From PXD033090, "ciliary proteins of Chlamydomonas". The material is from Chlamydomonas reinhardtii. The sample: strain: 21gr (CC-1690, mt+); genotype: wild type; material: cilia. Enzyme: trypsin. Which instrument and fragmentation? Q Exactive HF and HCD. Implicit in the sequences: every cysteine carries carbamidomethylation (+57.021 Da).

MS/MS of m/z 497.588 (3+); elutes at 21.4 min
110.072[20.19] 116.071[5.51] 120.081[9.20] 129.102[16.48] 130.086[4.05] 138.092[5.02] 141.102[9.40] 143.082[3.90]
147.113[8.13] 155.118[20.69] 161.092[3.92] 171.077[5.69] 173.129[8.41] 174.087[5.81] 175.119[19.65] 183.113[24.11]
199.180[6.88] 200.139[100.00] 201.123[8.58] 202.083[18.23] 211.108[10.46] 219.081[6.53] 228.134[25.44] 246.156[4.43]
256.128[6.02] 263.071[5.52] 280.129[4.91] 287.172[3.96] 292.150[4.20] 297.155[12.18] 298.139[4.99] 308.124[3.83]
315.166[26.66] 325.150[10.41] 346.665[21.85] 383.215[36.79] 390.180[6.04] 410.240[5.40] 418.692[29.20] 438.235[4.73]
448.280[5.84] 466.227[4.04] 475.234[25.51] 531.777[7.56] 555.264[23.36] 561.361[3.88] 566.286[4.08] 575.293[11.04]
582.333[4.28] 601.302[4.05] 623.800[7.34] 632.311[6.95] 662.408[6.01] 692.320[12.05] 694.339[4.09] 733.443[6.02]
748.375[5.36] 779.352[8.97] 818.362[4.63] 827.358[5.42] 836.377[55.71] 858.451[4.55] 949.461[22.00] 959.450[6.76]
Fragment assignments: 110.072 (immonium H), 173.129 (int. SL-CO), 174.087 (int. NS-CO), 175.119 (y1), 183.113 (int. SL-H2O), 200.139 (a2), 201.123 (int. SL), 202.083 (int. NS), 211.108 (b2-NH3), 228.134 (b2), 246.156 (y2), 297.155 (int. LNS-H2O), 315.166 (int. LNS), 325.150 (b3-NH3), 346.665 (y6^2), 383.215 (y3), 390.180 (y7^2), 418.692 (y8^2), 466.227 (y9-H2O^2), 475.234 (y9^2), 531.777 (y10^2), 555.264 (y5), 566.286 (y11-H2O^2), 575.293 (y11^2), 623.800 (y12-NH3^2), 632.311 (y12^2), 692.320 (y6), 779.352 (y7), 818.362 (y8-H2O), 836.377 (y8), 949.461 (y9)
Candidate: NLNSLIGSHGDHAR (very strong, 99%)
Mods: none | Theoretical neutral mass: 1489.7386 Da | Share of listed intensity explained: 74% | Bond coverage: 11 of 13 | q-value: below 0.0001 | Measured neutral mass: 1489.742 Da | Stretches of unproven order: N1-L2, G10-D11